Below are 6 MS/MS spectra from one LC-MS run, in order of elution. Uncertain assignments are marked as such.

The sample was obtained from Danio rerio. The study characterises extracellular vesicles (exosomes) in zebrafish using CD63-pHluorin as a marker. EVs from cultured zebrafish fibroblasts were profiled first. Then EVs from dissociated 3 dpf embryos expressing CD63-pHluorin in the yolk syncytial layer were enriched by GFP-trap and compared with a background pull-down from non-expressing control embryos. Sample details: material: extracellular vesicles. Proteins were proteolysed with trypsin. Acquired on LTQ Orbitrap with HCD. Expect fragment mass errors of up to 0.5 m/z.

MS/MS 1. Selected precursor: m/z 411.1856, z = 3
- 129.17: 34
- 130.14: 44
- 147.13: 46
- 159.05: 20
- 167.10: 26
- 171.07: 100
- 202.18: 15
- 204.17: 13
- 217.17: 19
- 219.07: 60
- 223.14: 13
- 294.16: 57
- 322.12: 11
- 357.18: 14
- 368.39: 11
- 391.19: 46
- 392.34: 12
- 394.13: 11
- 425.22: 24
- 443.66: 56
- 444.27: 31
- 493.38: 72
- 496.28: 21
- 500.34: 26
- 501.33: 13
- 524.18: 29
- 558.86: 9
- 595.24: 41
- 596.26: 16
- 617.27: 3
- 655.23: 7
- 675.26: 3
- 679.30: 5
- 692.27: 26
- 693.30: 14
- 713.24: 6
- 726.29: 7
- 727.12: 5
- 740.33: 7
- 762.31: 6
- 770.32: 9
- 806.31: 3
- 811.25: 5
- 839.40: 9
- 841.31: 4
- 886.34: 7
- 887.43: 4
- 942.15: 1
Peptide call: DMVH(cam)DDAPFK [medium]
Interpreted peaks: 493.38 is y_8++ | 219.07 is a_2 | 294.16 is y_2 | 443.66 is y_7++ | 391.19 is y_3 | 147.13 is y_1 | 129.17 is y_1-H2O | 692.27 is y_6 | 693.30 is y_6 isotope | 392.34 is y_3 isotope | 558.86 is y_9++ | 770.32 is b_6 | 886.34 is y_7 | 655.23 is b_5 | 841.31 is b_7 | 887.43 is y_7 isotope | 675.26 is y_6-NH3

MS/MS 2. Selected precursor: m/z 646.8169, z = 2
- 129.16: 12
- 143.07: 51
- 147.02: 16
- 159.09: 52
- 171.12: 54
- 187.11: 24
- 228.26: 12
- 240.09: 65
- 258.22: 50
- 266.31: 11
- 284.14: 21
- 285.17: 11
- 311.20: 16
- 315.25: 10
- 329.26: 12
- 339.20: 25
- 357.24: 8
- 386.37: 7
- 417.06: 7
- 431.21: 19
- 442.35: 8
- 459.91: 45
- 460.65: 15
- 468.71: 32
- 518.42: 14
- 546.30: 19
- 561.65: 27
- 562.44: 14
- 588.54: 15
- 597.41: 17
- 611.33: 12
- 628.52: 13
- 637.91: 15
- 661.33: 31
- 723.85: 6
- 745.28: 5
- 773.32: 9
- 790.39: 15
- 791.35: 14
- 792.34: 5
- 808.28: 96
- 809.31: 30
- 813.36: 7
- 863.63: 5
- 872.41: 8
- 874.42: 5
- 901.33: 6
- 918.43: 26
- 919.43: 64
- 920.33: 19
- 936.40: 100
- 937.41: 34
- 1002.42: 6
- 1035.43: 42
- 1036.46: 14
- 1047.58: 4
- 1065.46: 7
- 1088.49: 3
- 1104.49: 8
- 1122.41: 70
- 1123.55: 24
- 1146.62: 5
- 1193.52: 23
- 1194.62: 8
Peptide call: VASVQFDDFHK [high]
Matched intensity: 69%; Peptide ends: one end was not made by the enzyme
Interpreted peaks: 936.40 is y_7 | 808.28 is y_6 | 1122.41 is y_9 | 240.09 is b_3-H2O | 171.12 is b_2 | 143.07 is a_2 | 258.22 is b_3 | 1035.43 is y_8 | 937.41 is y_7 isotope | 468.71 is y_7++ | 661.33 is y_5 | 809.31 is y_6 isotope | 561.65 is y_9++ | 918.43 is y_7-H2O | 339.20 is b_4-H2O | 1123.55 is y_9 isotope | 1193.52 is y_10 | 284.14 is y_2 | 546.30 is y_4 | 431.21 is y_3 | 597.41 is y_10++ | 147.02 is y_1 | 637.91 is precursor-H2O++ | 790.39 is y_6-H2O | 518.42 is y_8++ | 1036.46 is y_8 isotope | 329.26 is a_4 | 129.16 is y_1-H2O | 1104.49 is y_9-H2O | 1194.62 is y_10 isotope | 357.24 is b_4 | 1146.62 is b_10

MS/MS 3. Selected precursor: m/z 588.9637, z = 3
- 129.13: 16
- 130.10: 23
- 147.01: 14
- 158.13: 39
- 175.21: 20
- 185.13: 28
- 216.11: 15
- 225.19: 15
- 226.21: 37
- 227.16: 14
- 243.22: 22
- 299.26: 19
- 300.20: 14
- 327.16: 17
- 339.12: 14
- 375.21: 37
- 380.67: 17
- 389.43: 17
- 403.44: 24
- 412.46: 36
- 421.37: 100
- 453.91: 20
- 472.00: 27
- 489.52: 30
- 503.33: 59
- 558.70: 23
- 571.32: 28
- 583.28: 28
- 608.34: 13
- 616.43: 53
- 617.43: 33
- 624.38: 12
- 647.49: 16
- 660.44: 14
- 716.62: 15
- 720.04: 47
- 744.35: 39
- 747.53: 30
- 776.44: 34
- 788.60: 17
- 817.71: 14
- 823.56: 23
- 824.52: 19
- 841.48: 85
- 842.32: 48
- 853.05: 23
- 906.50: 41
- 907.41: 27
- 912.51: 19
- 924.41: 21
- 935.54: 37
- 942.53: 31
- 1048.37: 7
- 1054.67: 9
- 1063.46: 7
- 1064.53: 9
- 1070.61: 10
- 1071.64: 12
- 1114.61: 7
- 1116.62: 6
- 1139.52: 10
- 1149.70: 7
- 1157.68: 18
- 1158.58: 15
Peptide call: (+26)-NWGSHSQTPQIQSIR [medium]
Interpreted peaks: 421.37 is y_7++ | 841.48 is y_7 | 503.33 is y_4 | 616.43 is y_5 | 842.32 is y_7 isotope | 720.04 is y_13++ | 744.35 is y_6 | 158.13 is y_1-NH3 | 375.21 is y_3 | 412.46 is b_7++ | 942.53 is y_8 | 583.28 is precursor-H2O+++ | 472.00 is y_8++ | 924.41 is b_8 | 175.21 is y_1 | 453.91 is b_8-H2O++ | 1157.68 is y_10 | 327.16 is b_2 | 1158.58 is y_10 isotope | 608.34 is b_5 | 1070.61 is y_9 | 1149.70 is b_10

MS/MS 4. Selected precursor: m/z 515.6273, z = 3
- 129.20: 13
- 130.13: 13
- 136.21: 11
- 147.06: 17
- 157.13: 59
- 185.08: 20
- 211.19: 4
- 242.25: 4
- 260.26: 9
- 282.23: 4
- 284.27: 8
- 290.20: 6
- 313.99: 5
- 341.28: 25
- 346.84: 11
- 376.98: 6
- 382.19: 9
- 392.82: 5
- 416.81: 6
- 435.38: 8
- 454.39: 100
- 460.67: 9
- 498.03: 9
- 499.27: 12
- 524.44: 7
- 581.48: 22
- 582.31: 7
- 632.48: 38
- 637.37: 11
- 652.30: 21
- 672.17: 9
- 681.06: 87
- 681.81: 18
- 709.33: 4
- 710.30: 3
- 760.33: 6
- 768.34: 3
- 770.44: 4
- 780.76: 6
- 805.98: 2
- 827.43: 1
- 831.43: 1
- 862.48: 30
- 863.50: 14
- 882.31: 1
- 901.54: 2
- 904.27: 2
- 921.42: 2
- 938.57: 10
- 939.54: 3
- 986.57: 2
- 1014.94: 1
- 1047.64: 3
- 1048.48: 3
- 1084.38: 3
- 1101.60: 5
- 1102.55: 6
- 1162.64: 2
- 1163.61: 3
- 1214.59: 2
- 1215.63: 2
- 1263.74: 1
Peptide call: ALPTDK(cam)PLASAYLK [medium]
Interpreted peaks: 454.39 is y_12+++ | 681.06 is y_12++ | 157.13 is a_2 | 632.48 is y_11++ | 862.48 is y_8 | 581.48 is y_5 or y_10++ | 652.30 is y_6 | 185.08 is b_2 | 147.06 is y_1 | 863.50 is y_8 isotope | 260.26 is y_2 | 524.44 is y_9++ | 282.23 is b_3 | 1047.64 is y_9 | 1162.64 is y_10 | 1263.74 is y_11

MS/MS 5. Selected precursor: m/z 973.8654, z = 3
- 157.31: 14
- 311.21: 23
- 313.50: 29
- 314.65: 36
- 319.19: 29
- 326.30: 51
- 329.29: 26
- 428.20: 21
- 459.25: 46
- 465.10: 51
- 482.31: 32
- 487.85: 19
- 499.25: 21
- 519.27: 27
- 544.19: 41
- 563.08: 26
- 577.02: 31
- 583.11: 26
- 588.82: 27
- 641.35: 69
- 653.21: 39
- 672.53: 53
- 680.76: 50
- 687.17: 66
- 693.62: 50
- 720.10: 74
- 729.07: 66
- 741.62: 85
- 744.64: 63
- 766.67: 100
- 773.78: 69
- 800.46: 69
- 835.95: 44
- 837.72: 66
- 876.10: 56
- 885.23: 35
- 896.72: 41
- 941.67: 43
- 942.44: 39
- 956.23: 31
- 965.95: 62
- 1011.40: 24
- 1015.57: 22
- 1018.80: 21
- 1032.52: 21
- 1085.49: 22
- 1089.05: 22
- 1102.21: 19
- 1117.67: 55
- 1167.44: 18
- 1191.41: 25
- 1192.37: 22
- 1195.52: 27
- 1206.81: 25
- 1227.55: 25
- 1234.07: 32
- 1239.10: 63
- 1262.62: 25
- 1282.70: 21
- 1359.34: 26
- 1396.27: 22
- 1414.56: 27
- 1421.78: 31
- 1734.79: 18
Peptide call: unassigned

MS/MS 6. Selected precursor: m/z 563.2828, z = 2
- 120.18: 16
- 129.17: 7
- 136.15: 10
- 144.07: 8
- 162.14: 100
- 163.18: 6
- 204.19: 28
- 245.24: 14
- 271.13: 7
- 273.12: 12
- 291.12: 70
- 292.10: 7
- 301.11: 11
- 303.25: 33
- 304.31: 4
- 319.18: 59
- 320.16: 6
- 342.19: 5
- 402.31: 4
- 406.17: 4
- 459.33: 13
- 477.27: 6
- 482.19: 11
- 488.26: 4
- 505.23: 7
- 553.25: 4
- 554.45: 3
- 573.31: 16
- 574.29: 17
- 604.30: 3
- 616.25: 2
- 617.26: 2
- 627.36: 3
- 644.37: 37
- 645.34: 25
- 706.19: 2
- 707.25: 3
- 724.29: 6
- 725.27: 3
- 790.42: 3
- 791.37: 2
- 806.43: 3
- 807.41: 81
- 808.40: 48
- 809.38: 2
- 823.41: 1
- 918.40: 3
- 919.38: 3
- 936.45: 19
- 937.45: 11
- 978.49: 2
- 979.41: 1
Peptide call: (ac)-FEYANGVVGK [medium]
Interpreted peaks: 162.14 is a_1 | 807.41 is y_8 | 291.12 is a_2 | 319.18 is b_2 | 808.40 is y_8 isotope | 644.37 is y_7 | 303.25 is y_3 | 204.19 is y_2 | 936.45 is y_9 | 573.31 is y_6 | 120.18 is F immonium | 459.33 is y_5 | 482.19 is b_3 | 937.45 is y_9 isotope | 301.11 is b_2-H2O | 136.15 is Y immonium | 129.17 is y_1-H2O | 724.29 is b_6 | 402.31 is y_4 | 553.25 is b_4 | 919.38 is y_9-NH3 | 790.42 is y_8-NH3 | 918.40 is y_9-H2O | 725.27 is b_6 isotope | 707.25 is b_6-NH3 | 806.43 is b_7-NH3 | 627.36 is y_7-NH3 | 706.19 is b_6-H2O | 791.37 is y_8-NH3 isotope | 979.41 is b_9 | 823.41 is b_7